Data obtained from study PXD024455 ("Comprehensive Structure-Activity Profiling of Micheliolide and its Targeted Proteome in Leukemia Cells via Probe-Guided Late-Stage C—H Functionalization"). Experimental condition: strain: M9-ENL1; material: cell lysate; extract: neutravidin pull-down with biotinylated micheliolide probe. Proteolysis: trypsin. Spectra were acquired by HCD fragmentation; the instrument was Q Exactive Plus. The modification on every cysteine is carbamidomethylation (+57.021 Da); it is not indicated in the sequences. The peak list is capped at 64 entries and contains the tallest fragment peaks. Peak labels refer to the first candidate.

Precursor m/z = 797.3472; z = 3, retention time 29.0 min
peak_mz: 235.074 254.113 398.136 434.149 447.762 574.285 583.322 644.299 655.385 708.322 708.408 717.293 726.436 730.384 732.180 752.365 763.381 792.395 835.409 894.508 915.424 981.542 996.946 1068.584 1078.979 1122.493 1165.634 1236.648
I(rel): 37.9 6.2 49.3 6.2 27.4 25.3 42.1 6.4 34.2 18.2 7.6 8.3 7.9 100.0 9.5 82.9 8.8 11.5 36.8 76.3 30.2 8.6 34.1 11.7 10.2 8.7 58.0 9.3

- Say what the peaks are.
  655.385 (y6); 726.436 (y7); 894.508 (y9); 447.762 (y9++); 981.542 (y10); 1068.584 (y11); 1165.634 (y12); 583.322 (y12++); 1236.648 (y13); 763.381 (y16++); 835.409 (y18++); 915.424 (y19++); 996.946 (y20++); 235.074 (b2); 398.136 (b3); 1122.493 (b22++); 708.408 (y7-H2O)

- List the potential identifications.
  M(ox)SYYCSGSSDAPSSPAAPRPASK (confidence 99%)

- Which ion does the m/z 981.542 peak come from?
  Peak m/z 981.542 -> y10: the last 10 residues (SPAAPRPASK), charge 1+.

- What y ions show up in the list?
  y6, y7, y9, y10, y11, y12, y13, y16, y18, y19 and y20.